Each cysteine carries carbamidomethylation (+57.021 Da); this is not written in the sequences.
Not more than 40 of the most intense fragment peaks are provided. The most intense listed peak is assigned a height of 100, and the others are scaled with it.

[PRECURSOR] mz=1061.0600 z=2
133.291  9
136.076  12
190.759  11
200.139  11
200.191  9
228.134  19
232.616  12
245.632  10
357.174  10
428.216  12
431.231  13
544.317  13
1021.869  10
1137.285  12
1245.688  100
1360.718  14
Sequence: NLEAYGLDPYSVAAILQQR
Est. probability: 0.90
Molecular formula: C95H149N25O30; Calculated mass: 2120.0902 Da; Cleavages seen: 7 of 18; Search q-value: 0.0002; From protein: Eukaryotic translation initiation factor 2D (EIF2D, P41214); Residues: 509-527; Species: Homo sapiens
What each peak is: 136.076 -> imm Y | 200.139 -> a2 | 228.134 -> b2 | 357.174 -> b3 | 428.216 -> b4 | 431.231 -> y3 | 544.317 -> y4 | 1245.688 -> y11 | 1360.718 -> y12

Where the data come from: Organism(s): Homo sapiens. Sample conditions: run type: fraction series; material: kidney cortex biopsy, pooled; fraction: gel slice 11. Digestion enzyme: trypsin. Which instrument? Q Exactive HF.